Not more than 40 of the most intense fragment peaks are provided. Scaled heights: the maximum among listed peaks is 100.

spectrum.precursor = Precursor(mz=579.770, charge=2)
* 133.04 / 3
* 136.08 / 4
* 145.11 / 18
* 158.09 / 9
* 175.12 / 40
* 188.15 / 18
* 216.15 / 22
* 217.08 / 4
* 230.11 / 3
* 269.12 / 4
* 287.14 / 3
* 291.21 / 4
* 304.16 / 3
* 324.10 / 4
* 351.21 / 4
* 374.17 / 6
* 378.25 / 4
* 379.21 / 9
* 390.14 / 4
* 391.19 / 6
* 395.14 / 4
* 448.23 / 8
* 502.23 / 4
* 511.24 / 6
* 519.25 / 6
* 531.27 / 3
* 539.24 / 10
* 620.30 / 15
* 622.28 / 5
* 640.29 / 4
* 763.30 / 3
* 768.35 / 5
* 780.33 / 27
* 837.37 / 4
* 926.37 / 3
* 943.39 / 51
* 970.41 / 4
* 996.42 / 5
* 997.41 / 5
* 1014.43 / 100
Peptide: (itraq4)-AYC(cam)TQSER
Match probability: 99%
Share of listed intensity explained: 68%; Bonds covered: 7 of 7; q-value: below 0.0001; Taxon: Mus musculus
Matched peaks:
y7: 943.39
y1: 175.12
y6: 780.33
b1: 216.15
a1: 188.15
intact tag: 145.11
y5: 620.30
b3: 539.24
b2: 379.21
y1-NH3: 158.09
y4: 519.25
y3-NH3: 374.17
y3: 391.19
a3: 511.24
b5: 768.35
b4-H2O: 622.28
YC(cam) internal: 324.10
imm. Y: 136.08
b4: 640.29
C(cam)TQ internal: 390.14
SE internal: 217.08
a2: 351.21
y4-NH3: 502.23
b6-H2O: 837.37
y2: 304.16
y6-NH3: 763.30
y2-NH3: 287.14
imm. C(cam): 133.04
TQ internal: 230.11
y7-NH3: 926.37

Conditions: This sample is of Mus musculus origin. Experimental condition: material: sperm; itraq mix: Cmtm4 knockout and wild type. The peptides result from digestion with trypsin. Which instrument? Q Exactive.